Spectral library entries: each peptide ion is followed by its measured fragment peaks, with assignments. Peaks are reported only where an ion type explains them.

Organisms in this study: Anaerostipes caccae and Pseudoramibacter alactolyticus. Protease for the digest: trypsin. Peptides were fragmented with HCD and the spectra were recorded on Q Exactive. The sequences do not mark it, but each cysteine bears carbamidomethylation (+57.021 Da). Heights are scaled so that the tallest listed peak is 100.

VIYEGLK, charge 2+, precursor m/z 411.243
* 72.081 -> 54 = Imm-V
* 84.045 -> 6 = Imm-E-H2O
* 84.081 -> 13 = Imm-K-NH3
* 86.097 -> 100 = Imm-L/I
* 102.055 -> 4 = Imm-E
* 129.102 -> 14 = y1-H2O
* 130.087 -> 5 = y1-NH3
* 136.076 -> 18 = Imm-Y
* 147.113 -> 12 = y1
* 185.165 -> 33 = a2
* 213.160 -> 5 = b2
* 249.159 -> 4 = int. IY-CO
* 260.196 -> 3 = y2
* 265.118 -> 2 = int. YE-CO
* 277.154 -> 2 = int. IY
* 293.113 -> 5 = int. YE
* 317.218 -> 11 = y3
* 350.135 -> 9 = int. YEG
* 428.251 -> 2 = y4-H2O
* 446.261 -> 3 = y4
* 609.326 -> 21 = y5
* 722.402 -> 5 = y6
ID confidence: very high

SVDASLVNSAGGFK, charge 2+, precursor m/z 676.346
* 120.081 -> 6 = Imm-F
* 129.102 -> 25 = y1-H2O
* 130.086 -> 6 = y1-NH3
* 147.113 -> 10 = y1
* 159.077 -> 13 = int. AS
* 159.113 -> 100 = a2
* 169.097 -> 11 = b2-H2O
* 173.128 -> 4 = int. SL-CO
* 185.165 -> 4 = int. LV-CO
* 186.087 -> 3 = int. AGG
* 187.072 -> 10 = int. DA
* 187.108 -> 41 = b2
* 201.123 -> 7 = int. SL
* 213.159 -> 5 = int. LV
* 216.098 -> 25 = int. SAG
* 254.150 -> 3 = int. ASL-H2O
* 256.093 -> 7 = int. DAS-H2O
* 272.159 -> 11 = int. ASL
* 274.102 -> 9 = int. DAS
* 284.124 -> 3 = b3-H2O
* 294.181 -> 3 = y2
* 302.134 -> 34 = b3
* 351.202 -> 8 = y3
* 355.160 -> 4 = b4-H2O
* 373.171 -> 5 = b4
* 408.224 -> 17 = y4
* 442.191 -> 4 = b5-H2O
* 479.263 -> 10 = y5
* 555.275 -> 6 = b6-H2O
* 566.291 -> 12 = y6
* 663.303 -> 3 = y7-NH3
* 680.336 -> 40 = y7
* 762.373 -> 3 = y8-NH3
* 779.404 -> 40 = y8
* 892.490 -> 20 = y9
* 979.518 -> 30 = y10
* 1050.559 -> 11 = y11
* 1165.583 -> 37 = y12
ID confidence: very high

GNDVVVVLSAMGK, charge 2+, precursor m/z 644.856
* 104.053 -> 20 = Imm-M
* 129.102 -> 64 = y1-H2O
* 130.087 -> 12 = y1-NH3
* 147.113 -> 24 = y1
* 172.071 -> 32 = b2
* 187.108 -> 18 = y2-NH3
* 204.134 -> 25 = y2
* 270.071 -> 15 = b3-NH3
* 287.099 -> 100 = b3
* 335.174 -> 12 = y3
* 358.170 -> 21 = a4
* 369.138 -> 12 = b4-NH3
* 386.166 -> 37 = b4
* 406.211 -> 22 = y4
* 468.207 -> 14 = b5-NH3
* 493.247 -> 34 = y5
* 606.324 -> 28 = y6
* 804.466 -> 62 = y8
* 903.533 -> 61 = y9
ID confidence: high

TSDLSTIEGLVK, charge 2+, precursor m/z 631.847
* 129.102 -> 27 = y1-H2O
* 130.086 -> 14 = y1-NH3
* 147.113 -> 31 = y1
* 161.092 -> 66 = a2
* 171.077 -> 22 = b2-H2O
* 187.144 -> 7 = int. TI-CO
* 189.087 -> 48 = b2
* 201.123 -> 33 = int. LS
* 203.066 -> 7 = int. SD
* 215.139 -> 8 = int. TI
* 229.118 -> 8 = int. DL
* 246.181 -> 18 = y2
* 286.103 -> 63 = b3-H2O
* 300.155 -> 9 = int. IEG
* 304.114 -> 100 = b3
* 316.150 -> 8 = int. SDL
* 359.265 -> 6 = y3
* 389.203 -> 12 = a4
* 399.183 -> 8 = b4-H2O
* 416.287 -> 34 = y4
* 417.198 -> 9 = b4
* 545.332 -> 26 = y5
* 658.420 -> 20 = y6
* 759.462 -> 39 = y7
* 846.494 -> 100 = y8
* 959.578 -> 30 = y9
* 1074.606 -> 39 = y10
* 1161.639 -> 9 = y11
ID confidence: very high